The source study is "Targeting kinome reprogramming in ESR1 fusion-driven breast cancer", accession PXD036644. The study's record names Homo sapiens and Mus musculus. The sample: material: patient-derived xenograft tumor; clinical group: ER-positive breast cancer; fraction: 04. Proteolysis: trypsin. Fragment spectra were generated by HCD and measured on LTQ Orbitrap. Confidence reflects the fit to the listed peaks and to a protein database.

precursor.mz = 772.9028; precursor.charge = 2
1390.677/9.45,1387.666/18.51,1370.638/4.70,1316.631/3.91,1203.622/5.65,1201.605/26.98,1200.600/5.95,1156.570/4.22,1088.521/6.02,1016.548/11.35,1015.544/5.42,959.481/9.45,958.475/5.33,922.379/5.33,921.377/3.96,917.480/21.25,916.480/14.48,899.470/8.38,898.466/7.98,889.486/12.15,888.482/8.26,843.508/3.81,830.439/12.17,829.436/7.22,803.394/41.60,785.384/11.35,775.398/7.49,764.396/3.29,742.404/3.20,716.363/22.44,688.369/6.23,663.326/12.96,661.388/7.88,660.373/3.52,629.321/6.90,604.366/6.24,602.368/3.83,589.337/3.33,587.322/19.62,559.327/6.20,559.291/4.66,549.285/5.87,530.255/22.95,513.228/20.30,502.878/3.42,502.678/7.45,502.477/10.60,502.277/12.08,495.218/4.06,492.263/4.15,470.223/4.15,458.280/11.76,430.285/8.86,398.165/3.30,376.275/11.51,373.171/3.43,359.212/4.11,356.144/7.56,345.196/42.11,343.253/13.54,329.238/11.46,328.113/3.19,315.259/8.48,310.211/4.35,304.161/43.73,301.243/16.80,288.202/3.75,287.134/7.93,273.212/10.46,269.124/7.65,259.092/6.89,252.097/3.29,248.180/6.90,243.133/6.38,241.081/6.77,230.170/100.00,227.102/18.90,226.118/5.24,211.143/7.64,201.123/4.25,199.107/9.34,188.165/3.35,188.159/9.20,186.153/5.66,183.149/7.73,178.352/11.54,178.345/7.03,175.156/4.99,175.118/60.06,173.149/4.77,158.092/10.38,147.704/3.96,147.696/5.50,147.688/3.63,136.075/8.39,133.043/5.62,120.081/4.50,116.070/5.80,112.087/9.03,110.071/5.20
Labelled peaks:
175.118 y1 +R
304.161 y2 +E
530.255 y4 +PE
629.321 y5 +V
742.404 y6 +L
829.436 y7 +S
958.475 y8 +E
1200.600 y10 +LE
345.196 b1 +[TMT6plex]-D
458.280 b2 +L
587.322 b3 +E
716.363 b4 +E
803.394 b5 +S
916.480 b6 +L
1015.544 b7 +V
158.092 y1-17
287.134 y2-17
513.228 y4-17
785.384 b5-18
898.466 b6-18
430.285 a2
559.327 a3
688.369 a4
775.398 a5
888.482 a6
764.396 prec-17^2+
310.211 LVP internal
356.144 PEE internal
112.087 immonium R-17
230.170 intact tag
899.470 b6-18 iso1
Putative peptide: [TMT6plex]-DLEESLVPEER (almost certain, 99%)
PTMs: a TMT 6/10/11-plex tag on the N-terminus; Theoretical neutral mass: 1543.7933 Da; Explained intensity: 51%; Bonds covered: 9 of 10; Protein's organism: Mus musculus; Precursor neutral mass: 1543.791 Da